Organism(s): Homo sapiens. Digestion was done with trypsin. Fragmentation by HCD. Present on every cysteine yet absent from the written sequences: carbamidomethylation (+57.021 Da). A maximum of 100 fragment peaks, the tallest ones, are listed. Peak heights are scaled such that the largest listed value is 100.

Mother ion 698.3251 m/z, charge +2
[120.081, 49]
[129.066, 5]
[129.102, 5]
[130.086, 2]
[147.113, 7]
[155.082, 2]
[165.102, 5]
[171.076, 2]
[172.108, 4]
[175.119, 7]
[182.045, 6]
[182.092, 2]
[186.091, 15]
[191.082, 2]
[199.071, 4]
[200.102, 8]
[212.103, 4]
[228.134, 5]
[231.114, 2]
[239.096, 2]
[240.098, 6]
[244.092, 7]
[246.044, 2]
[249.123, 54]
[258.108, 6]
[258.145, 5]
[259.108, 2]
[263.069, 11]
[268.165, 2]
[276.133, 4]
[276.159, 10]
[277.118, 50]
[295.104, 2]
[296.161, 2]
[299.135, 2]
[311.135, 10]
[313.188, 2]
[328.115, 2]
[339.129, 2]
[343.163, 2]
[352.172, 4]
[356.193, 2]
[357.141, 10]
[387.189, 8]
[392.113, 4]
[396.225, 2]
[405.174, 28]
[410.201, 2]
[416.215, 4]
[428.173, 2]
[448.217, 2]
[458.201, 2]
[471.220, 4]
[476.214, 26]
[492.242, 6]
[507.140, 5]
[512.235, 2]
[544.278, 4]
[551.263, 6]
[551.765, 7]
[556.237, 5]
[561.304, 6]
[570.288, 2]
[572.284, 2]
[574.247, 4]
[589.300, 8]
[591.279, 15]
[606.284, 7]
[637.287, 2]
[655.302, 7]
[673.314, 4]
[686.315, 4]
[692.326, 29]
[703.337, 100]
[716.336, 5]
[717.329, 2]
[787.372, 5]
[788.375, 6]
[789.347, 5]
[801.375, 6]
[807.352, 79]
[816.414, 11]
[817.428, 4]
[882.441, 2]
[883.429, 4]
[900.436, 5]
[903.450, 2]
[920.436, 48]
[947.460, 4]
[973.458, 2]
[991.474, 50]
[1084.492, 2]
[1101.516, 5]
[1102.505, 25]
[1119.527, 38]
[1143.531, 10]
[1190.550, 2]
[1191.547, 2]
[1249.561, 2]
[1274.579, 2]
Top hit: FQ[+0.9840]QAIDTWEEK (confident, 99%)
Theoretical neutral mass: 1394.6354 Da; Bonds covered: 8 of 10; Protein match: Outer dynein arm-docking complex subunit 4 (ODAD4, Q96NG3); Protein's organism: Homo sapiens; Measured neutral mass: 1394.636 Da
Peak annotations: 147.113 y1, 276.159 y2, 591.279 y4, 692.326 y5, 807.352 y6, 920.436 y7, 991.474 y8, 1119.527 y9, 277.118 b2, 405.174 b3, 476.214 b4, 589.300 b5, 129.102 y1-H2O, 130.086 y1-NH3, 258.145 y2-H2O, 387.189 y3-H2O, 574.247 y4-NH3, 789.347 y6-H2O, 1101.516 y9-H2O, 551.263 y9-H2O++, 259.108 b2-H2O, 458.201 b4-H2O, 686.315 b6-H2O, 249.123 a2, 448.217 a4, 561.304 a5, 172.108 QA-CO internal, 200.102 QA internal, 258.108 Q[+0.9840]Q internal, 313.188 QAI internal, 120.081 F immonium, 551.765 y9-H2O++ isotope